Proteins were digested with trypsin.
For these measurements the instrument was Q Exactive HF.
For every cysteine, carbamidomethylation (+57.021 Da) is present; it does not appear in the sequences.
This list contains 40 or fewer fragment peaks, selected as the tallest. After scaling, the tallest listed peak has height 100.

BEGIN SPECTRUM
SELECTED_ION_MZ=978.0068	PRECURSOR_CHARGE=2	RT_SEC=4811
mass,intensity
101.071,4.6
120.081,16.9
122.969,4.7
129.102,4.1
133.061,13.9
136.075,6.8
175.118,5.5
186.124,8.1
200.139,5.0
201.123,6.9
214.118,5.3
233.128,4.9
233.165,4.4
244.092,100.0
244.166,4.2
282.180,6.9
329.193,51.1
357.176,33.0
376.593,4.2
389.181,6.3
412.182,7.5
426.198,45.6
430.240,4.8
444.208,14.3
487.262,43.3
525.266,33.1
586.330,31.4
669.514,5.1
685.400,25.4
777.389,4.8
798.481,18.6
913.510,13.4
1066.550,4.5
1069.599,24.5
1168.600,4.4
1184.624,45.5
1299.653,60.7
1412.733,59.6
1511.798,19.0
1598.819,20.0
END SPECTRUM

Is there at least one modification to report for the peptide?
Yes, deamidation on N8.

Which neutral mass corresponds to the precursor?
1953.999 Da, calculated as (m/z − 1.00728) × 2.

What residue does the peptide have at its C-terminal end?
It is arginine (R).

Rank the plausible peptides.
  DQLSVLDN(deam)GVDIVVGTPGR, 99%

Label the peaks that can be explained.
ion	m/z
Q immonium	101.07
y(1)	175.12
int. LS	201.12
b(2)	244.09
y(3)	329.19
b(3)	357.18
b(4)-H2O	426.20
y(4)	430.24
b(4)	444.21
y(5)	487.26
b(5)-H2O	525.27
y(6)	586.33
y(7)	685.40
y(8)	798.48
y(9)	913.51
y(11)	1069.60
y(12)	1184.62
y(13)	1299.65
y(14)	1412.73
y(15)	1511.80

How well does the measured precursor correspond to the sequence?
The error is -0.9 ppm, given a calculated m/z of 978.0076.